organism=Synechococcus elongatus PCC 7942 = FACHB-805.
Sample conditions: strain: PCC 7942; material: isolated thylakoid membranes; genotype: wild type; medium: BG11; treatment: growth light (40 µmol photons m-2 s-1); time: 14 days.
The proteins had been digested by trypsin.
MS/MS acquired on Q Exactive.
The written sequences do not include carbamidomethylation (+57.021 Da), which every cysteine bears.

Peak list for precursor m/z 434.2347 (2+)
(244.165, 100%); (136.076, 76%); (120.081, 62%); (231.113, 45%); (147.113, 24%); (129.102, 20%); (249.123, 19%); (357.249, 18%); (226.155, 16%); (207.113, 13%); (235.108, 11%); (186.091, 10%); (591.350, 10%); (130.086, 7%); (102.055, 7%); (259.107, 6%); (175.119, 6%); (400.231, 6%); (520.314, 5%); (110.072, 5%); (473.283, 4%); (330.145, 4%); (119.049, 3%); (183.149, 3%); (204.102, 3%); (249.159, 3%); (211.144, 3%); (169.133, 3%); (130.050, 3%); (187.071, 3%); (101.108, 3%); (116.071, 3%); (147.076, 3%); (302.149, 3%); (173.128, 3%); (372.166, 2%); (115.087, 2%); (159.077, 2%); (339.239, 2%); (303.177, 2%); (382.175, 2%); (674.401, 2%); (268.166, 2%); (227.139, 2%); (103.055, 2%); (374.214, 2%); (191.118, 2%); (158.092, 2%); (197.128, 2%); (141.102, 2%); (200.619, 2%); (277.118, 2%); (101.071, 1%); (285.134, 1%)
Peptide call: EFAYLPK
Chance of being right: 99%
Calculated monoisotopic mass: 866.4538 Da | Source protein: NAD(P)H-quinone oxidoreductase subunit I (ndhI, Q31NJ5) | Residues: 160-166 | Species: Synechococcus elongatus | Neutral mass: 866.455 Da | Stretches of unproven order: E1-F2
What each peak is: {"147.113": "y1", "244.165": "y2", "357.249": "y3", "520.314": "y4", "591.350": "y5", "277.118": "b2", "129.102": "y1-H2O", "130.086": "y1-NH3", "226.155": "y2-H2O", "227.139": "y2-NH3", "339.239": "y3-H2O", "259.107": "b2-H2O", "330.145": "b3-H2O", "102.055": "a1", "249.123": "a2", "183.149": "int. LP-CO", "207.113": "int. AY-CO", "211.144": "int. LP", "235.108": "int. AY", "382.175": "int. FAY", "101.108": "imm(K)", "120.081": "imm(F)", "136.076": "imm(Y)"}